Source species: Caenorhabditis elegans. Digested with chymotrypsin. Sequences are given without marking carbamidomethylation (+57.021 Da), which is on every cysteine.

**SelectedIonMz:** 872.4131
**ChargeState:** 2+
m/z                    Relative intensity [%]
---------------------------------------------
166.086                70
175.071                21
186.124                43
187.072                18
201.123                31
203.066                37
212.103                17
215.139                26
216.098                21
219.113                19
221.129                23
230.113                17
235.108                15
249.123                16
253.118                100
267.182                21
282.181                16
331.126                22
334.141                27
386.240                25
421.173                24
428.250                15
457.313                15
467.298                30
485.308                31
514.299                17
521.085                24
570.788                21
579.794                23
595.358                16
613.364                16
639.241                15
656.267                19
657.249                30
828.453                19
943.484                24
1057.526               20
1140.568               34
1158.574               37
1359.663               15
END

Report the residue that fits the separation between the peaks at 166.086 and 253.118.
A difference of 87.032 is observed; it matches serine (S), residue mass 87.032.

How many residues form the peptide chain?
The peptide is 16 residues long.

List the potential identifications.
GKVTVQTNDNTFADSF, confident

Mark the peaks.
- 166.086: y1
- 175.071: int DS-28
- 186.124: b2
- 187.072: int AD
- 201.123: int VT
- 203.066: int DS
- 212.103: int QT-18
- 216.098: int TN
- 219.113: int FA
- 221.129: int TF-28
- 230.113: int QT
- 235.108: y2-18
- 249.123: int TF
- 253.118: y2
- 267.182: b3-18
- 331.126: int TND
- 334.141: int FAD
- 386.240: b4
- 421.173: y4-18
- 428.250: int VTVQ
- 457.313: a5
- 467.298: b5-18
- 485.308: b5
- 570.788: b11-18^2
- 579.794: b11^2
- 595.358: b6-18
- 613.364: b6
- 828.453: b8
- 943.484: b9
- 1057.526: b10
- 1140.568: b11-18
- 1158.574: b11
- 1359.663: b13-17

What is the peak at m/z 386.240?
Assignment for m/z 386.240: b4, i.e. the first 4 residues (GKVT), charge 1+.

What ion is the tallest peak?
m/z 253.118 is assigned as y2, that is, the last 2 residues (SF), charge 1+.

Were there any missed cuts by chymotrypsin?
1, on the C-terminal side of F12.